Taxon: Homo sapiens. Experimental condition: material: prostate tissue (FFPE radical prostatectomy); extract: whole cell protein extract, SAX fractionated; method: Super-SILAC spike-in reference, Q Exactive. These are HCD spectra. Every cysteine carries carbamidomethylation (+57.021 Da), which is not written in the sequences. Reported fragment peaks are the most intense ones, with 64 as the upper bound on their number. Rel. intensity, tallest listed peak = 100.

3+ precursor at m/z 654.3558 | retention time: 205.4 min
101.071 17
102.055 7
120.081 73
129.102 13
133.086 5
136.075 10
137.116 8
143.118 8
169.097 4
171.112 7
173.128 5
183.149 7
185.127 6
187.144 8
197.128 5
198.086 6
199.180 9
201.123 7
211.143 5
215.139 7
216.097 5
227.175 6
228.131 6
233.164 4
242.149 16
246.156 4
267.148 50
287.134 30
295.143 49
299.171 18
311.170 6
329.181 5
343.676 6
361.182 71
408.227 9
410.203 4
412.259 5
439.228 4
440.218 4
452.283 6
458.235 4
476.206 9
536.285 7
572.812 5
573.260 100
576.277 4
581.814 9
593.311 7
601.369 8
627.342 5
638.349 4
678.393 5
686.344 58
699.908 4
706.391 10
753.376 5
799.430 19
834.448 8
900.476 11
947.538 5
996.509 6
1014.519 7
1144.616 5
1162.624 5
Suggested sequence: FFLQGIQLNTILPDARD (99%)
Modifications: none
Matched intensity: 82%
From protein: Lysosome-associated membrane glycoprotein 1 (LAMP1, P11279)
Organism: Homo sapiens
Precursor neutral mass: 1960.046 Da
Stretches of unproven order: A15-D17
Assigned peaks: imm(Q) at 101.071; imm(F) at 120.081; int. GI-CO at 143.118; int. GI at 171.112; int. LP-CO at 183.149; int. TI-CO at 187.144; int. TI-H2O at 197.128; int. NT-H2O at 198.086; int. IL-CO at 199.180; int. LP at 211.143; int. TI at 215.139; int. NT at 216.097; int. IL at 227.175; int. LQ at 242.149; a2 at 267.148; y5^2 at 287.134; b2 at 295.143; int. LQG at 299.171; int. LNT-H2O at 311.170; int. LNT at 329.181; y6^2 at 343.676; y3 at 361.182; b3 at 408.227; y4 at 476.206; b4 at 536.285; y5 at 573.260; b5-NH3 at 576.277; b5 at 593.311; a6 at 678.393; y6 at 686.344; b6 at 706.391; y7 at 799.430; b7 at 834.448; y8 at 900.476; b8 at 947.538; y9-H2O at 996.509; y9 at 1014.519; b10-H2O at 1144.616; b10 at 1162.624